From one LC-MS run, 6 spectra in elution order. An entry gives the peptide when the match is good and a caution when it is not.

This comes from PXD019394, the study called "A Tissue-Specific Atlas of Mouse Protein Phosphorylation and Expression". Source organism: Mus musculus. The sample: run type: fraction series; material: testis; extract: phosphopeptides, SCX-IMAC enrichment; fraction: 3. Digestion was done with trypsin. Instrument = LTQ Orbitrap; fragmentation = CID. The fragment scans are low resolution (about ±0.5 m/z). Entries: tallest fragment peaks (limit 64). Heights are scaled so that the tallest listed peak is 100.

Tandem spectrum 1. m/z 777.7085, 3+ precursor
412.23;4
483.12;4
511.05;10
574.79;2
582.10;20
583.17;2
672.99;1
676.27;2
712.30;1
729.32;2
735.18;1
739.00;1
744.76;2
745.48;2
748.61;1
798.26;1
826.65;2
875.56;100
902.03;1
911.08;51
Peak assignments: y10^2 (574.79), y16^2 (875.56), y17^2 (911.08), b4 (412.23), b5 (511.05), b6 (582.10), a5 (483.12), b6 M+1 (583.17)
Proposed peptide: (pyro)-QGQDVAPPPNPVPQRTS(ph)PTGPK - 0.75; alternatively (pyro)-QGQDVAPPPNPVPQRT(ph)SPTGPK - 0.10; alternatively (pyro)-QGQDVAPPPNPVPQRTSPT(ph)GPK - 0.05
The doubt is over which residue is modified.
Protein's organism: Mus musculus

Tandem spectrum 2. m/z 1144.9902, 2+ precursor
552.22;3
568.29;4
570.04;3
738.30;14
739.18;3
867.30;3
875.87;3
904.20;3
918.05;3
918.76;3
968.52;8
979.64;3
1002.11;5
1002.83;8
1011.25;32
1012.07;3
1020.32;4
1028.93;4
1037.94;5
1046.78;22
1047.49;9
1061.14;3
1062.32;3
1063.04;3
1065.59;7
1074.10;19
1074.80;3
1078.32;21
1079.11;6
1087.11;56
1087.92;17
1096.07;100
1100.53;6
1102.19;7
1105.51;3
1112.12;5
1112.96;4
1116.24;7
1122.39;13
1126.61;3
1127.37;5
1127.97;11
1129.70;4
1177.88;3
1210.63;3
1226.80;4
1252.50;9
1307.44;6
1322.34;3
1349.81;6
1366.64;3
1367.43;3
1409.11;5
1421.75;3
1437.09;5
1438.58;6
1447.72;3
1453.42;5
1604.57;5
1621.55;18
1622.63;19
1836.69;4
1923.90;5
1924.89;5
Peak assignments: y4 (568.29), y6 (738.30), y7 (867.30), y8 (968.52), y11 (1252.50), y12 (1366.64), y15 (1621.55), y18 (1923.90), y19^2 (1011.25), y9-H2O (1078.32), y15-NH3 (1604.57), b6-H3PO4 (570.04), b10-NH3 (1020.32), b15-H3PO4 (1453.42), precursor-H3PO4^2 (1096.07), y6 M+1 (739.18), y15 M+1 (1622.63), y18 M+1 (1924.89)
Proposed peptide: S(ph)TPSSQPSANGVQTEGLDYDR - 0.65; alternatively ST(ph)PSSQPSANGVQTEGLDYDR - 0.30
The doubt is over which residue is modified.
Protein's organism: Mus musculus

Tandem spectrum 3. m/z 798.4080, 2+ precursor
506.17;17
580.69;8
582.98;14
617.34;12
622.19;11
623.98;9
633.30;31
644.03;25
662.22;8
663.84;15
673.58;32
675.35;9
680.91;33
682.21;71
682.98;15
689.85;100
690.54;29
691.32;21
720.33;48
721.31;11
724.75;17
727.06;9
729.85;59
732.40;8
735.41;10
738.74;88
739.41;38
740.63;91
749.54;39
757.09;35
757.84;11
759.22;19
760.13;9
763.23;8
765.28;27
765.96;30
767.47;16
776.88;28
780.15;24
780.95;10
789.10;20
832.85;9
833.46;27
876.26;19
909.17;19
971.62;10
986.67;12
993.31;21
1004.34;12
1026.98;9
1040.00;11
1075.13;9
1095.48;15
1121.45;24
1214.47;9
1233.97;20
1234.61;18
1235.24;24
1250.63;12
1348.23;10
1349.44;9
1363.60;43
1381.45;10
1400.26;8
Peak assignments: y6 (763.23), y7 (876.26), y8 (1004.34), b6 (720.33), b7 (833.46), b8 (993.31), b9 (1121.45), b10 (1234.61), b11 (1363.60), b7-H3PO4 (735.41), b11-H3PO4^2 (633.30), b12-H3PO4^2 (689.85), b11^2 or y11-H2O^2 (682.21), b12^2 or y12-H2O^2 (738.74), precursor-H3PO4^2 (749.54), b6 M+1 (721.31)
Proposed peptide: TLS(ph)PLKIC(cam)QLELT - 0.98
Chemical formula: C67H119N16O24PS; Precursor error: -1.7 ppm; Protein's organism: Mus musculus

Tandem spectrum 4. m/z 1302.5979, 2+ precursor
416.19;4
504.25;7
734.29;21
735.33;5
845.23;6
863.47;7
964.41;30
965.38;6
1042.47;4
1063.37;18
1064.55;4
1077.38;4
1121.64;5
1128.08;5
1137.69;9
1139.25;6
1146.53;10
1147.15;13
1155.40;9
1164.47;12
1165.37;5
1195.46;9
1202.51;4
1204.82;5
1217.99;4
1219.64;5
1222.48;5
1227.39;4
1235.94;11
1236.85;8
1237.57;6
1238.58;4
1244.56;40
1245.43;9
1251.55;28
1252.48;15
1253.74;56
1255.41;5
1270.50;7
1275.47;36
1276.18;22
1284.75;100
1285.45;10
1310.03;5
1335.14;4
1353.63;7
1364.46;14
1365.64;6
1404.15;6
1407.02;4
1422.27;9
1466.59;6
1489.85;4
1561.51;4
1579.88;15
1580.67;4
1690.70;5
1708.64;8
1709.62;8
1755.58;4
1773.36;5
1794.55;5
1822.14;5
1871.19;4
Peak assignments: y4 (504.25), y6 (734.29), y7 (863.47), y8 (964.41), y9 (1063.37), y10 (1164.47), y11 (1251.55), y12 (1364.46), y14 (1579.88), y15 (1708.64), y20^2 (1077.38), b11 (1139.25), b13 (1353.63), y7-H2O (845.23), y10-H2O (1146.53), y15-H2O (1690.70), y22-H3PO4^2 (1155.40), y22-H2O^2 (1195.46), b12-H2O (1222.48), b13-H3PO4 (1255.41), precursor-H3PO4^2 (1253.74), y6 M+1 (735.33), y8 M+1 (965.38), y9 M+1 (1064.55), y10 M+1 (1165.37), y11 M+1 (1252.48), y12 M+1 (1365.64), y15 M+1 (1709.62)
Proposed peptide: VPS(ph)SGSSTLENTLSTVTETETLDR - 0.35; alternatively VPSS(ph)GSSTLENTLSTVTETETLDR - 0.30; alternatively VPSSGS(ph)STLENTLSTVTETETLDR - 0.15; alternatively VPSSGSS(ph)TLENTLSTVTETETLDR - 0.10
The doubt is over which residue is modified.

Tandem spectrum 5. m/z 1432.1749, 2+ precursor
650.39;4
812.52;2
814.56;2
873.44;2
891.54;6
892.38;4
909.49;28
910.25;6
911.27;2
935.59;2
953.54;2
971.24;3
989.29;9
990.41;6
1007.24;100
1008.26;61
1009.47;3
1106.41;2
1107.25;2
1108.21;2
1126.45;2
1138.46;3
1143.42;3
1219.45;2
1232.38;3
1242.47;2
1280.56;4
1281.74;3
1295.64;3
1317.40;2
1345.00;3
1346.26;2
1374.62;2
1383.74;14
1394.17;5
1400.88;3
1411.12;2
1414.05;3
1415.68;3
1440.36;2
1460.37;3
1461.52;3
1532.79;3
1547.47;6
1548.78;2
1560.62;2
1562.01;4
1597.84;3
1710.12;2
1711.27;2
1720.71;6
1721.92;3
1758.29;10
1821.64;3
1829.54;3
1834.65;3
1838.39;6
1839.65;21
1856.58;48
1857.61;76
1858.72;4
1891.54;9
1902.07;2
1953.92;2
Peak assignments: y9 (1007.24), y10 (1106.41), y11 (1219.45), y16 (1720.71), b11 (1143.42), b14 (1460.37), b15 (1547.47), b18 (1856.58), b19 (1953.92), y9-H3PO4 (909.49), y9-H2O (989.29), b18-NH3 (1839.65), y9 M+1 (1008.26), b14 M+1 (1461.52)
Proposed peptide: EAEALLQSMGLTTDSPIVPPPMS(ph)PSSK - 0.70; alternatively EAEALLQSMGLTTDSPIVPPPMSPS(ph)SK - 0.10; alternatively EAEALLQSMGLTTDSPIVPPPMSPSS(ph)K - 0.10
The doubt is over which residue is modified.
Protein's organism: Mus musculus

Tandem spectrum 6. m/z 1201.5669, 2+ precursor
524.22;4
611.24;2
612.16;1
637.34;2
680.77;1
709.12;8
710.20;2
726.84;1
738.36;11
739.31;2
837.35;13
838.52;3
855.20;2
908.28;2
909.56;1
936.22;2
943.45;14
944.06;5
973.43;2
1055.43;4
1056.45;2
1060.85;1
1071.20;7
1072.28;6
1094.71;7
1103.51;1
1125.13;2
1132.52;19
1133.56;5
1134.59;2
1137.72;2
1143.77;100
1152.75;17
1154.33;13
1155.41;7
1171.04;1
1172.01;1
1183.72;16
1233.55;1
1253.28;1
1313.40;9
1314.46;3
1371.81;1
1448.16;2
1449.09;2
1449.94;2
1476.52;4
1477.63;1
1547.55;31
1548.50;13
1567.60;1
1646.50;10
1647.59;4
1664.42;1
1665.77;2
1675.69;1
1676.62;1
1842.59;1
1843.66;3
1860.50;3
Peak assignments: y3 (524.22), y5 (738.36), y6 (837.35), y9 (1132.52), y10 (1313.40), y11 (1476.52), y12 (1547.55), y15^2 (943.45), y17^2 (1055.43), b6-H2O (709.12), b9-H2O (1071.20), b14-H2O (1646.50), precursor-H3PO4^2 (1152.75), b6-H2O M+1 (710.20), y5 M+1 (739.31), y9 M+1 (1133.56), y10 M+1 (1314.46), y11 M+1 (1477.63)
Proposed peptide: EYGS(ph)PLKAYT(ph)PVVVTLWYR - 0.60; alternatively EYGS(ph)PLKAY(ph)TPVVVTLWYR - 0.25; alternatively EY(ph)GSPLKAYT(ph)PVVVTLWYR - 0.10
The doubt is over which residue is modified.
Protein's organism: Mus musculus